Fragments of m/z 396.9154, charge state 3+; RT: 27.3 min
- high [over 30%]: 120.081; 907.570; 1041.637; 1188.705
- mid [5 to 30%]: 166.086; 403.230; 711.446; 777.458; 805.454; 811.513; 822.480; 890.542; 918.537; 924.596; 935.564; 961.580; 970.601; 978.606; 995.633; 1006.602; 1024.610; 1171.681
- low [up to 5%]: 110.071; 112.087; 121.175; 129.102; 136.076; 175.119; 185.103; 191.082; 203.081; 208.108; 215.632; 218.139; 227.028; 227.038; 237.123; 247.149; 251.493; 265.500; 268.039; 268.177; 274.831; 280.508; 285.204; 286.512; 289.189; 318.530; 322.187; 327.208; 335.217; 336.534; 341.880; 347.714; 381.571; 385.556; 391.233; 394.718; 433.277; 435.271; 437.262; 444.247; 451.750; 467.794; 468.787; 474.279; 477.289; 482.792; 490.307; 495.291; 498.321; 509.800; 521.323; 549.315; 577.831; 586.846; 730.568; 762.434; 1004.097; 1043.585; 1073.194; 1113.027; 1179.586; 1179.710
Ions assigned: 112.087 -> R-17 immonium | 120.081 -> F immonium | 166.086 -> y1 | 218.139 -> y3^2 | 268.177 -> b2-17 | 285.204 -> b2 | 322.187 -> y2 | 435.271 -> y3 | 549.315 -> y4
Call: KRLKNNIRF
Certainty: 90%
PTMs: none | Elemental formula: C53H93N19O12 | Calculated mass: 1187.7251 Da | Error: -0.6 ppm | Explained intensity: 10% | Taxon: Homo sapiens

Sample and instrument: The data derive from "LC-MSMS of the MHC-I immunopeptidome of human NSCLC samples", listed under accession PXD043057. Sample from Homo sapiens. Sample details: material: lung tumor tissue; clinical group: non-small cell lung carcinoma; extract: MHC class I immunoprecipitation (W6/32), eluted peptides. Note that the peptides were measured with no protease digestion. Spectrometer: orbitrap.